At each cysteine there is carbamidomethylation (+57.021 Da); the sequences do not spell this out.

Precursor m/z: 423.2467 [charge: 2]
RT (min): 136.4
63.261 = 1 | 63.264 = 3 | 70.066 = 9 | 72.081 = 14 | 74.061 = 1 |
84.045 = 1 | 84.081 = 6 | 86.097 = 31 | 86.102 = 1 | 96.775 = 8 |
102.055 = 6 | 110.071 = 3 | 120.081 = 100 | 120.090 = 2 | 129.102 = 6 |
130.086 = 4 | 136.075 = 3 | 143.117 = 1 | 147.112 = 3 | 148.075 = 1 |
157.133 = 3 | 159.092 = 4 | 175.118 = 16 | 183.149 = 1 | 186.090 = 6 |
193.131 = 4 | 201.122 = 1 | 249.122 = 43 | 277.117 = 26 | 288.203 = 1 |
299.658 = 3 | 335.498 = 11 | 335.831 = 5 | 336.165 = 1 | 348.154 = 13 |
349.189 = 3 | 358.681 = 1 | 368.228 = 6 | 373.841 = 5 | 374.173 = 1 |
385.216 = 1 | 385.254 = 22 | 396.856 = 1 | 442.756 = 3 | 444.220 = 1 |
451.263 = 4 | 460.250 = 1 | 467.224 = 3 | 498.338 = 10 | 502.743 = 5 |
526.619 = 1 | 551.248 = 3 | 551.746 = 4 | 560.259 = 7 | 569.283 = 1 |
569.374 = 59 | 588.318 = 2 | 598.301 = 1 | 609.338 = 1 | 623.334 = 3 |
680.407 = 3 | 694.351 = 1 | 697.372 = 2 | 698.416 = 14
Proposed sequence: FEALPLR
Confidence in the match: firm, 99%
Could also be: none found
Modified residues: none
Chemical formula: C40H64N10O10
Error: -2.2 ppm
Explained intensity: 70%
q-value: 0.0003
Precursor neutral mass: 844.479 Da
Order not shown by the fragments: none
Annotated peaks:
175.118: y1 +R
288.203: y2 +L
385.254: y3 +P
498.338: y4 +L
569.374: y5 +A
698.416: y6 +E
277.117: b2 +FE
348.154: b3 +A
368.228: y3-NH3
680.407: y6-H2O
249.122: a2
70.066: imm P
84.045: imm E-H2O
86.097: imm L/I
102.055: imm E
120.081: imm F

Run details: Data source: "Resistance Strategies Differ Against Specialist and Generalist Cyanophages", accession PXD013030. Conditions of this sample: organism: Synechococcus; treatment: cyanophage infection. Protease: trypsin. Instrument: Q Exactive; fragmentation: HCD.